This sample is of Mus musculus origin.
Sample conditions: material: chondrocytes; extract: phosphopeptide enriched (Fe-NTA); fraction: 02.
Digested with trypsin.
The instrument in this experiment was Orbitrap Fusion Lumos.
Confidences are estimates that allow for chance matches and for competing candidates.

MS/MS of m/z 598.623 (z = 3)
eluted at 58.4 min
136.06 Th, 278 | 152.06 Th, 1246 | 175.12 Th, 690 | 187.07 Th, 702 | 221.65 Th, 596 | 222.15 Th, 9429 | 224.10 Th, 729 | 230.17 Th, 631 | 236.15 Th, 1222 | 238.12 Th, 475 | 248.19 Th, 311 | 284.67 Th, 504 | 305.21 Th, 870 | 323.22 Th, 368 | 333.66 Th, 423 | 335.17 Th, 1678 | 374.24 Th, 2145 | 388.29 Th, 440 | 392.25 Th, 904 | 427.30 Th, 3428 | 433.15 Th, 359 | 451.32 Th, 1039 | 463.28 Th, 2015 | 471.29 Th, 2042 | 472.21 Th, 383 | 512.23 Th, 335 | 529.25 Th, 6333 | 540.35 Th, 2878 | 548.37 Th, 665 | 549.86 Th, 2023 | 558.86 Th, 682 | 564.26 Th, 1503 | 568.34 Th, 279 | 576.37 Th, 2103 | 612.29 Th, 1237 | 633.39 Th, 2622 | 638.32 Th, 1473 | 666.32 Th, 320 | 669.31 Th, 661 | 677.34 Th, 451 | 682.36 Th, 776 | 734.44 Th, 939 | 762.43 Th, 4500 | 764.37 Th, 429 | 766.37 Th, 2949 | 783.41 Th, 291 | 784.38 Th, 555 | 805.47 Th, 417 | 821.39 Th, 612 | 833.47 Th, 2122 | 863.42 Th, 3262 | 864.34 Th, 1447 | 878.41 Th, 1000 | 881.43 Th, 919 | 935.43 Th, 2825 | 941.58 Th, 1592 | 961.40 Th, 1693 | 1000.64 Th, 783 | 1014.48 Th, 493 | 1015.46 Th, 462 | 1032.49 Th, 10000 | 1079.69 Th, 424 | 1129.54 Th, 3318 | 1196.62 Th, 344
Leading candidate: (+304.21)-SALGEAPPGT(+79.97)PPC(+57.02)R (99%)
PTMs: a TMTpro tag on the N-terminus, phosphorylation on T10 and carbamidomethylation on C13
Chemical formula: C67[13C]7H122N19[15N]2O26PS
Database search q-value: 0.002
Order not fixed by the main ion series: P8-T10, P11-C13
What each peak is: {"175.12": "y1", "305.21": "intact tag", "392.25": "b1", "433.15": "int PPGT(+79.97)", "463.28": "b2", "512.23": "y4-NH3", "529.25": "y4", "548.37": "a3", "576.37": "b3", "612.29": "y5-H3PO4", "633.39": "b4", "669.31": "y6-H3PO4", "734.44": "a5", "762.43": "b5", "766.37": "y7-H3PO4", "805.47": "a6", "833.47": "b6", "863.42": "y8-H3PO4", "864.34": "y7", "961.40": "y8"}